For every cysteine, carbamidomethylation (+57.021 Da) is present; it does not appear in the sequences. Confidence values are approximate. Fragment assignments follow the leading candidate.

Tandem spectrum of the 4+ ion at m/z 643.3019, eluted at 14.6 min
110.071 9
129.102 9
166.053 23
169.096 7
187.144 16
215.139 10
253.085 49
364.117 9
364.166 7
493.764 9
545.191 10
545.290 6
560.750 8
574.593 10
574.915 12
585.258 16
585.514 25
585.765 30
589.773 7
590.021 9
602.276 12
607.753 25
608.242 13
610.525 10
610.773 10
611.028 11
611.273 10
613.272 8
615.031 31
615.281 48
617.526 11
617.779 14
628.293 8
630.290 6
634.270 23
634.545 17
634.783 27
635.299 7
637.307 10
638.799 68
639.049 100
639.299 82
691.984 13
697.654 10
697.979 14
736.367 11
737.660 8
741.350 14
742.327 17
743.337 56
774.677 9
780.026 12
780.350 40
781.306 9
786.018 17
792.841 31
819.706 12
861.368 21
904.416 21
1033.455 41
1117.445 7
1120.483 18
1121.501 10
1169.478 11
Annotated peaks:
364.166,y3 +CGK
781.306,y6 +CQE
1169.478,y9 +PYQ
742.327,y12²⁺ +GEK
792.841,y13²⁺ +T
861.368,y14²⁺ +H
574.593,y14³⁺
697.654,y17³⁺ +QQI
743.337,y18³⁺ +H
786.018,y19³⁺ +Q
589.773,y19⁴⁺
819.706,y20³⁺ +T
615.031,y20⁴⁺
215.139,b2 +LT
736.367,b6
493.764,b8²⁺ +IH
637.307,b11²⁺ +TGE
129.102,y1-H2O
187.144,a2
638.799,p-H2O⁴⁺
639.049,p-NH3⁴⁺
110.071,imm. H
590.021,y19⁴⁺ iso1
615.281,y20⁴⁺ iso1
639.299,p-NH3⁴⁺ iso1
Potential peptides:
1. LTQHQQIHTGEKPYQCQECGK, probability 99%
Mods: only the fixed ones
Elemental formula: C107H168N34O36S2
Mass error: -0.7 ppm
Share of listed intensity explained: 50%
Measured neutral mass: 2569.178 Da
Order taken from the database: G10-E11, P13-Q15, C16-E18, C19-K21

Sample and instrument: Sample conditions: run type: standard. The data were collected using HCD fragmentation. The peptides are synthetic standards.